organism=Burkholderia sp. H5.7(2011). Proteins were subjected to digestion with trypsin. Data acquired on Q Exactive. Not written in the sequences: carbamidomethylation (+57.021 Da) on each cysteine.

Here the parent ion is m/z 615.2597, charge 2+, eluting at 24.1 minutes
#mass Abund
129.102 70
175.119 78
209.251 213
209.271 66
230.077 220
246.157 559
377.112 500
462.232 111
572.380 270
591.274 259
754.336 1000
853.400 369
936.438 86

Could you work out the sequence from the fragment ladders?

With m/z 615.2597 and charge 2+, the precursor has a neutral mass of 1228.505 Da.

y ions: C-terminus first, starting mass water plus a proton (19.018):
y1 175.119: +156.101 = R
y2 246.157: +71.038 = A
y4 462.232: +216.075 = a gap consistent with D + T, or E + S
y5 591.274: +129.042 = E
y6 754.336: +163.062 = Y
y7 853.400: +99.064 = V
Delta (MH+ - last y): 376.11 = an unresolved gap

Reading from the N-terminal end, the b series starts at a proton (1.007):
b2 230.077: +229.070 = a gap consistent with D + N
b3 377.112: +147.035 = M(+15.99)

These steps get as far as {229.070}M[+15.9949]VYE{216.075}AR, leaving the gaps open.

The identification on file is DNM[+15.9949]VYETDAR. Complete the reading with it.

Gap 229.070 -> DN (229.070)
Gap 216.075 -> TD (216.075)
The peptide's calculated mass is 1228.503 Da.

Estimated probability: 99%
Explained peaks:
- y1, 175.119
- y2, 246.157
- y4, 462.232
- y5, 591.274
- y6, 754.336
- y7, 853.400
- b2, 230.077
- b3, 377.112
- y8-CH4SO, 936.438